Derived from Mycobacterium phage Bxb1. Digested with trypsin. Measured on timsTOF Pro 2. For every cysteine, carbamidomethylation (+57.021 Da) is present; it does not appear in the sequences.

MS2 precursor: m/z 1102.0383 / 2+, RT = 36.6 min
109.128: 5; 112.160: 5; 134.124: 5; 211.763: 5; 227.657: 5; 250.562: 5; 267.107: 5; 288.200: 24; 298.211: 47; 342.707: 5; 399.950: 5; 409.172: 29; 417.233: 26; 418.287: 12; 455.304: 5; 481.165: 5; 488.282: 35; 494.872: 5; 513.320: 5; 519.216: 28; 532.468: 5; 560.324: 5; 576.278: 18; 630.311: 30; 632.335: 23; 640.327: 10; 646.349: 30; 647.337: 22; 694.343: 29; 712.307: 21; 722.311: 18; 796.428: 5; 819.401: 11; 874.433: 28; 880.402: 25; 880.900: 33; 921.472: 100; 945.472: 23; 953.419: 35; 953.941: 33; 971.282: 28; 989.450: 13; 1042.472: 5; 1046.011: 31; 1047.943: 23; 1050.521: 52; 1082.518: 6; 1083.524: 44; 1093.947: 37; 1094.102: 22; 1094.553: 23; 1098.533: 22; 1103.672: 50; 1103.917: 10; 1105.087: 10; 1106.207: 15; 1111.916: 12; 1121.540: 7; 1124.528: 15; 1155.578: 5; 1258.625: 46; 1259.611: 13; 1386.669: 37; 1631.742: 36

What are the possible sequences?
ILAFEGGEGAHAEQFSAAELR
Match confidence: 0.99

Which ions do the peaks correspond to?
- y2, 288.200
- y4, 488.282
- y6, 646.349
- y8, 921.472
- y9, 1050.521
- y10, 1121.540
- y11, 1258.625
- y13, 1386.669
- y18 2+, 953.419
- b3, 298.211
- b9, 874.433
- b10, 945.472
- b11, 1082.518

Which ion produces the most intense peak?
The annotation at m/z 921.472 is y8, which stands for the last 8 residues (QFSAAELR), charge 1+.

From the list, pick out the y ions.
y2, y4, y6, y8, y9, y10, y11, y13 and y18.

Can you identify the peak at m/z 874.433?
Peak at m/z 874.433, assigned b9: the first 9 residues (ILAFEGGEG), charge 1+.

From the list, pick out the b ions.
b3, b9, b10 and b11.